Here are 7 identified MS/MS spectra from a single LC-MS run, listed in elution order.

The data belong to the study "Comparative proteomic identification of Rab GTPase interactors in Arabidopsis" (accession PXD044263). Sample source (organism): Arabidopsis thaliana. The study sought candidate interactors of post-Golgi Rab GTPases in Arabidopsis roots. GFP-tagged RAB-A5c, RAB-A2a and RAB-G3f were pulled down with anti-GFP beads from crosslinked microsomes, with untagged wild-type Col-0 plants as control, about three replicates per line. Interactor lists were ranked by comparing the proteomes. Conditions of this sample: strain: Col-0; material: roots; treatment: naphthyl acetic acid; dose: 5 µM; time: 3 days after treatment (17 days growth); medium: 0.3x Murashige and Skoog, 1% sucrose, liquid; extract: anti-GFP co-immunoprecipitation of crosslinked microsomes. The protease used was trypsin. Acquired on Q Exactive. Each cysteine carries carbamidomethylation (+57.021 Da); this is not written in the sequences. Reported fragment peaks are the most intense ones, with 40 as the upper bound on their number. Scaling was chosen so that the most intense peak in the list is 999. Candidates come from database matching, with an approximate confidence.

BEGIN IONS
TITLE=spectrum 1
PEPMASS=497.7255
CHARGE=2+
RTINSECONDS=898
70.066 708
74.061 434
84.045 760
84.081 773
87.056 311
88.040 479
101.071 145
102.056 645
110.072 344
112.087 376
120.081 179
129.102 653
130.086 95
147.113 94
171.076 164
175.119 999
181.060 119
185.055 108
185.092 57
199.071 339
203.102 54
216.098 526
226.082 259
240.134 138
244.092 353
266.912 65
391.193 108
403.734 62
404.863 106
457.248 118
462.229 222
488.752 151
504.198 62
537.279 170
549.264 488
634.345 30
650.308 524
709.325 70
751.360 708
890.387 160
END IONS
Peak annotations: 175.119: y1 +R | 391.193: y3 +TD | 462.229: y4 +A | 549.264: y5 +S | 650.308: y6 +T | 751.360: y7 +T | 244.092: b2 +NE | 226.082: b2-H2O | 87.056: a1 | 216.098: a2 | 74.061: Imm-T | 84.045: Imm-E-H2O | 88.040: Imm-D | 102.056: Imm-E | 112.087: Imm-R-NH3
Match: NETTSATDR
Confidence in the match: 99%

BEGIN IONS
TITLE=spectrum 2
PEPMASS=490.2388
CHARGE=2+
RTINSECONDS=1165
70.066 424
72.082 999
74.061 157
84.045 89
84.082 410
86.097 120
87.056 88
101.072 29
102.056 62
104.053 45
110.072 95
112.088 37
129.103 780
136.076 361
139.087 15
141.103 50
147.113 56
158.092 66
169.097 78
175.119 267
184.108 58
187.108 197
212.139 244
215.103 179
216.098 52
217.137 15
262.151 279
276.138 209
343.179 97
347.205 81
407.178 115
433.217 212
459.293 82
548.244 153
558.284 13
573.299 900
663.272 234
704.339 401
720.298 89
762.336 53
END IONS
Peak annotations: 175.119: y1 +R | 347.205: y3 +TA | 573.299: y5 +PE | 704.339: y6 +M | 276.138: b2 +M(+15.99)K | 407.178: b3 +M | 158.092: y1-NH3 | 212.139: b2-CH4SO | 343.179: b3-CH4SO | 70.066: Imm-P | 74.061: Imm-T | 84.045: Imm-E-H2O | 84.082: Imm-K-NH3 | 102.056: Imm-E | 104.053: Imm-M | 112.088: Imm-R-NH3
Match: M(+15.99)KMPETAR
Confidence in the match: 98%
Likely also present: VDVDDGNSR/2 at m/z 488.72, with 215.103: b2 | 262.151: y2 | 433.217: y4 | 548.244: y5 | 663.272: y6 | 762.336: y7

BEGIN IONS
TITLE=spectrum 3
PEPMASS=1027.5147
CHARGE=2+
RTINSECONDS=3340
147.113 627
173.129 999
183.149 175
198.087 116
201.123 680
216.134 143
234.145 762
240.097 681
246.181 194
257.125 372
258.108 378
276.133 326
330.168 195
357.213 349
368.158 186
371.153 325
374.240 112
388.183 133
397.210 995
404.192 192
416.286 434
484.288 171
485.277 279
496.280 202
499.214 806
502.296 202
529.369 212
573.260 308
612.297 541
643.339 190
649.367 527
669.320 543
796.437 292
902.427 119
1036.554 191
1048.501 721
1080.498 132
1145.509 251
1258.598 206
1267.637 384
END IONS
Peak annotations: 147.113: y1 +K | 246.181: y2 +V | 374.240: y3 +Q | 502.296: y4 +Q | 649.367: y5 +F | 796.437: y6 +F | 1267.637: y10 | 201.123: b2 +SL | 330.168: b3 +E | 902.427: b8 | 1145.509: b10 +QD | 573.260: b10(2+) | 1258.598: b11 +L | 357.213: y3-NH3 | 484.288: y4-H2O | 485.277: y4-NH3 | 173.129: a2 | 404.192: internal FQQ
Match: SLEQNSKDQDLFFQQVK
Confidence in the match: 99%

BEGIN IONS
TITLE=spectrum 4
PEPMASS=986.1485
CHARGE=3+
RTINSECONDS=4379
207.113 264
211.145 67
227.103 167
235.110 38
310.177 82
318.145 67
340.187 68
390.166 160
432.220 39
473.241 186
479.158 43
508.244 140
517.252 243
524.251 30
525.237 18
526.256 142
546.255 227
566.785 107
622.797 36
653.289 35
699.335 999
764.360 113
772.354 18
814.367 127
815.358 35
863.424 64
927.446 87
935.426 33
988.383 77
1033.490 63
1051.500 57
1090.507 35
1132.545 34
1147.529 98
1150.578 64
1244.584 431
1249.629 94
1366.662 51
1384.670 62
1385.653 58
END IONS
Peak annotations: 310.177: y2 +YK | 473.241: y3 +Y | 699.335: y5 +PE | 814.367: y6 +D | 927.446: y7 +L | 1090.507: y8 +Y | 1147.529: y9 +G | 1244.584: y10 +P | 622.797: y10(2+) | 235.110: b2 +SF | 1384.670: b13 | 1366.662: b13-H2O | 207.113: a2 | 211.145: internal PI | 227.103: internal PE | 318.145: internal PGY | 340.187: internal PIE | 390.166: internal PEY | 546.255: internal PGYLD
Match: SFPIEGETHVSTVVAGTPGYLDPEYYK
Confidence in the match: 90%

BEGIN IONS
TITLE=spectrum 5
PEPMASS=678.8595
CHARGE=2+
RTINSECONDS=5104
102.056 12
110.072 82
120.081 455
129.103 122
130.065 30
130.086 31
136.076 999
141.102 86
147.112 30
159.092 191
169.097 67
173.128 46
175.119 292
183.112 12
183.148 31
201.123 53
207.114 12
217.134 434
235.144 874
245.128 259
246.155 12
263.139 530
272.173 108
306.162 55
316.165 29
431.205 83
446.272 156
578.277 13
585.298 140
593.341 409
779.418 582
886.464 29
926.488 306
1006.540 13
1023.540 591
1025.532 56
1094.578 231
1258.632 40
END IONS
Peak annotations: 175.119: y1 +R | 246.155: y2 +A | 446.272: y4 +SI | 593.341: y5 +F | 779.418: y6 +W | 926.488: y7 +F | 1023.540: y8 +P | 1094.578: y9 +A | 263.139: b2 +VY | 245.128: b2-H2O | 316.165: b3-H2O | 235.144: a2 | 141.102: internal AP-CO | 169.097: internal AP | 173.128: internal SI-CO | 183.112: internal SI-H2O | 201.123: internal SI | 431.205: internal PFW | 578.277: internal PFWF | 120.081: Imm-F | 136.076: Imm-Y | 159.092: Imm-W
Match: VYAPFWFSIAR
Confidence in the match: 99%

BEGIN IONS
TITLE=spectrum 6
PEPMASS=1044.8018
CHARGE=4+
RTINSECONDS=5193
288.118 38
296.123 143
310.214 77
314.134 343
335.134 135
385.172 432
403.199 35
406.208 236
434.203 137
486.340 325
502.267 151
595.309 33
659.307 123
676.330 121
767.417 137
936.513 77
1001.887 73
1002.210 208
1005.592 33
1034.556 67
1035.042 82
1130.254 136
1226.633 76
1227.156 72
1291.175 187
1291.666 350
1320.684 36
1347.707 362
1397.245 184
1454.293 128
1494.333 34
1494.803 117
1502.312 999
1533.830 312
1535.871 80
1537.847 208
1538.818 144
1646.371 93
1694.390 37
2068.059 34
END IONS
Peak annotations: 486.340: y4 | 1005.592: y8 | 1533.830: y14 | 767.417: y14(2+) | 2068.059: y19 | 1034.556: y19(2+) | 1226.633: y22(2+) +NNR | 1291.175: y23(2+) +E | 1347.707: y24(2+) +I | 1397.245: y25(2+) +V | 1502.312: y27(2+) +PL | 1001.887: y27(3+) | 1537.847: y28(2+) +A | 1694.390: y31(2+) +PSE | 434.203: b4 | 676.330: b6 +IE | 659.307: b6-NH3 | 406.208: a4 | 288.118: internal SEA | 296.123: internal PSE-H2O | 310.214: internal PLV | 314.134: internal PSE | 335.134: internal GNY | 385.172: internal PSEA | 595.309: internal PSEAPL | 1291.666: y23(2+) isotope
Match: VGNYIEIPSEAPLVIENNRPPPGWPSSGSIKFEDVVLR
Confidence in the match: 90%

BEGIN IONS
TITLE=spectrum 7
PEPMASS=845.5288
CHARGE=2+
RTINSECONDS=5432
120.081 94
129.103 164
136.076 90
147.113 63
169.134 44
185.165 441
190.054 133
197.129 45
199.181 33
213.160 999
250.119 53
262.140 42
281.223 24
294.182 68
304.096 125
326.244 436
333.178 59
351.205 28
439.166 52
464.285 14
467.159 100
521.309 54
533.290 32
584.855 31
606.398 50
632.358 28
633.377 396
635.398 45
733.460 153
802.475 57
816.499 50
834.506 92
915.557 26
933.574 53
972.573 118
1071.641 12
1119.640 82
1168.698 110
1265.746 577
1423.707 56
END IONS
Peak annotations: 147.113: y1 +K | 262.140: y2 +D | 333.178: y3 +A | 533.290: y5 +TV | 632.358: y6 +V | 802.475: y8 +GI | 915.557: y9 +L | 972.573: y10 +G | 1071.641: y11 +V | 1168.698: y12 +P | 584.855: y12(2+) | 1265.746: y13 +P | 633.377: y13(2+) | 213.160: b2 +LV | 326.244: b3 +L | 129.103: y1-H2O | 185.165: a2 | 169.134: internal VP-CO | 197.129: internal VP | 294.182: internal VPP | 351.205: internal PPVG | 464.285: internal PPVGL | 521.309: internal PPVGLG
Match: LVLVPPVGLGIVTVADK
Confidence in the match: 99%